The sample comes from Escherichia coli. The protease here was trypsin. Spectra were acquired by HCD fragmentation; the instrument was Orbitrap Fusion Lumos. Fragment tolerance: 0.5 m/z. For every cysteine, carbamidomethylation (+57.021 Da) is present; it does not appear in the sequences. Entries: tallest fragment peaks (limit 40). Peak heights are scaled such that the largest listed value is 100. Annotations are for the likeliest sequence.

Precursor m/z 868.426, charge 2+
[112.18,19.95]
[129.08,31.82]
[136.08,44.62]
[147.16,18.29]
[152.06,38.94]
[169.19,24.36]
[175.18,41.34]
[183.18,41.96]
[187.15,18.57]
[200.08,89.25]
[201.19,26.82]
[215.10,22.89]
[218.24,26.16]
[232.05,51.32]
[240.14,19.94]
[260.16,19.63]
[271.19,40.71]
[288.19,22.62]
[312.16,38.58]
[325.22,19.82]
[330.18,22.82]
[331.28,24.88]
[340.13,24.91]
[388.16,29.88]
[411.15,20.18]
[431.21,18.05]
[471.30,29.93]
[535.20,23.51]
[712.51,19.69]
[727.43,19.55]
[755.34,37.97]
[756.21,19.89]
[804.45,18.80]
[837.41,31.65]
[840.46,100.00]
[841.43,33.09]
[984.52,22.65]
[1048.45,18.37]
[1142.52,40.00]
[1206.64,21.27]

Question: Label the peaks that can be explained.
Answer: [(147.16, "y1"), (218.24, "y2"), (331.28, "y3"), (388.16, "y4"), (535.20, "y5"), (1048.45, "y11"), (1206.64, "y13"), (200.08, "b2"), (271.19, "b3"), (431.21, "b4"), (129.08, "y1-H2O"), (183.18, "b2-NH3"), (727.43, "b8-H2O")]

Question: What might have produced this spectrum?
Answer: AQACVSAGNTGALM[Oxidation]GLAK
How sure: secure